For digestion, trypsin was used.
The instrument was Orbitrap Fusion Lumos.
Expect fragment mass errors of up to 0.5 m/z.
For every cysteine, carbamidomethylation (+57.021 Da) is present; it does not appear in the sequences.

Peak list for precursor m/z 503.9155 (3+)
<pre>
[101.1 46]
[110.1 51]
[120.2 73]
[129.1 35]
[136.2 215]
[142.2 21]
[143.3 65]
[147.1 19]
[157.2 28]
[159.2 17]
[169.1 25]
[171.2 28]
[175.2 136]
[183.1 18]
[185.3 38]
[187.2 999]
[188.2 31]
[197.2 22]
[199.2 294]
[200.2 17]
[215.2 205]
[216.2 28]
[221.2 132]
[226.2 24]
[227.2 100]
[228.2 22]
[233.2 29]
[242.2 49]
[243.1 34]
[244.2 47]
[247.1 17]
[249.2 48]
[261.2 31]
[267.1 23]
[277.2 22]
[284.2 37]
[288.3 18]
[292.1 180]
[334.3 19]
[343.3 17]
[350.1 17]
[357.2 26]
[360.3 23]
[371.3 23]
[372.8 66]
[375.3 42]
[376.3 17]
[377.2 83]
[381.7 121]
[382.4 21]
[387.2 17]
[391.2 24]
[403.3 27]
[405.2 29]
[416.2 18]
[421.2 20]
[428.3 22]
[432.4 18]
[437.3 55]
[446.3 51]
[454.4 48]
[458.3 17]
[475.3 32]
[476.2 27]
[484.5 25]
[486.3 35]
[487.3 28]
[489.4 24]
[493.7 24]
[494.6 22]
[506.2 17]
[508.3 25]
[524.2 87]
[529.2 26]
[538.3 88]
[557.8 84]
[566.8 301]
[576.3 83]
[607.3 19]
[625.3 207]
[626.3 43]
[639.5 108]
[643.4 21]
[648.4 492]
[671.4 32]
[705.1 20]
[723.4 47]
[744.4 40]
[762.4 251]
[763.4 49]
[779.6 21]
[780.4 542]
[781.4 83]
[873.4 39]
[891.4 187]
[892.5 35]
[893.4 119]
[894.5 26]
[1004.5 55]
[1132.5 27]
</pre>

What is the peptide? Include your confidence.
TLYGALEHTFSDR
Match probability: 99%

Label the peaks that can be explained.
imm(H) 110.1 | imm(F) 120.2 | imm(Y) 136.2 | y1-H2O 157.2 | y1 175.2 | a2 187.2 | b2-H2O 197.2 | b2 215.2 | y7-H2O³⁺ or y7-NH3³⁺ 292.1 | y3 377.2 | y6²⁺ 381.7 | y7²⁺ 446.3 | y4 524.2 | y9²⁺ 538.3 | y10-H2O²⁺ 557.8 | y10²⁺ 566.8 | y5 625.3 | y5 iso1 626.3 | y11-H2O²⁺ 639.5 | y11²⁺ 648.4 | y6-H2O 744.4 | y6 762.4 | y6 iso1 763.4 | y7 891.4 | y7 iso1 892.5 | y8 1004.5 | y10 1132.5